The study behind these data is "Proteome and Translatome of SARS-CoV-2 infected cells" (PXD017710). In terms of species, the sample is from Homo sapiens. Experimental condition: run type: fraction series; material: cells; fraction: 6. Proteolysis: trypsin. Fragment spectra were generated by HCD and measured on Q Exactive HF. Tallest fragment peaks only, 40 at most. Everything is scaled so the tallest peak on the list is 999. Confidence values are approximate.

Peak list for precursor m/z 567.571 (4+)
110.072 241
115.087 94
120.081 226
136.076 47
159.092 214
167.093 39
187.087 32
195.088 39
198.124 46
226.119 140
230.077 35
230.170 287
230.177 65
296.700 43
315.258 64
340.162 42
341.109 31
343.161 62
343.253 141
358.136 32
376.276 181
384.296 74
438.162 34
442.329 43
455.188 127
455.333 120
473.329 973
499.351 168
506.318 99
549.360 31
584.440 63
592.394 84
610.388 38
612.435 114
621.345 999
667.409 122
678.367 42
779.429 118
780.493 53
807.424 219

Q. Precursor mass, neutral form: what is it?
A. Evaluating 4 × (m/z − 1.00728) gives 2266.255 Da.

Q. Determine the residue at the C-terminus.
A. The residue is lysine (K).

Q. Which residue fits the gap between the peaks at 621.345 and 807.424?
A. The interval measures 186.079 and matches tryptophan (W), residue mass 186.079.

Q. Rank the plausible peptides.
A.
  [TMT6plex]-LYDWIPQNDLLGHPK[TMT6plex], probability 0.99

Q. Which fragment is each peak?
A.
  376.276 y(1)
  473.329 y(2)
  610.388 y(3)
  667.409 y(4)
  780.493 y(5)
  343.253 b(1)
  506.318 b(2)
  621.345 b(3)
  807.424 b(4)
  315.258 a(1)
  779.429 a(4)
  167.093 int GH-CO
  195.088 int GH
  198.124 int PQ-CO
  226.119 int PQ
  230.077 int ND
  340.162 int PQN
  343.161 int NDL
  358.136 int QND
  455.188 int PQND
  110.072 H immonium
  136.076 Y immonium
  159.092 W immonium
  230.170 whole tag

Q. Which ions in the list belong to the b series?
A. b1, b2, b3 and b4.